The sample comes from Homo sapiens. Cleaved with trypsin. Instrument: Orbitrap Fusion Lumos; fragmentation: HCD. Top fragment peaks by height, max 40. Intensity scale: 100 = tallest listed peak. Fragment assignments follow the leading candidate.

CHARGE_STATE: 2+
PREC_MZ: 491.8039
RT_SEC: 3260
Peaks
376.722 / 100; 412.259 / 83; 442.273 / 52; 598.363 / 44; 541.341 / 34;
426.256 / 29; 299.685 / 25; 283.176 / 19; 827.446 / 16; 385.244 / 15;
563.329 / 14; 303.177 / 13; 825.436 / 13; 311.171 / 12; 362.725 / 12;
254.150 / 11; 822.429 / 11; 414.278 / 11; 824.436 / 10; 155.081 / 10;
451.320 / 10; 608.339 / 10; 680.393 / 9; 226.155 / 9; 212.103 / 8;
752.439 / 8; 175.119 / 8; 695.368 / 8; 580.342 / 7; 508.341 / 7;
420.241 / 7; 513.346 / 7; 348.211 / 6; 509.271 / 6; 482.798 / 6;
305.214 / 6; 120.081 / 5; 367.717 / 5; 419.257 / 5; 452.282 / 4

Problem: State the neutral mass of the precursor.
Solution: 981.593 Da. Working: subtract the proton mass 1.00728 from the m/z, then multiply by 2.

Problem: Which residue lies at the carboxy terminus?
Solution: That is leucine or isoleucine (L/I).

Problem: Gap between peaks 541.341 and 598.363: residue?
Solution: The peaks are 57.022 apart, matching glycine (G) with residue mass 57.021.

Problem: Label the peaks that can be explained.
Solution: int GP = 155.081, int GPG = 212.103, int VGP = 254.150, cleaved tag = 305.214, int VGPG = 311.171, b4(2+) = 348.211, b5-18(2+) = 367.717, b5(2+) = 376.722, y4 = 385.244, a1 = 414.278, b6(2+) = 426.256, b1 = 442.273, precursor-18(2+) = 482.798, a2 = 513.346, b2 = 541.341, b3 = 598.363, b5 = 752.439

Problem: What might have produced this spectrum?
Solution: [TMTpro]-HVGPGVL [probable, 95%]

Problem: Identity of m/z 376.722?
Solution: The m/z 376.722 peak is b5(2+), meaning the first 5 residues (HVGPG), charge 2+.

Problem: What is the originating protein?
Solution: Peptidyl-prolyl cis-trans isomerase F, mitochondrial (PPIF, P30405), residues 134 to 140.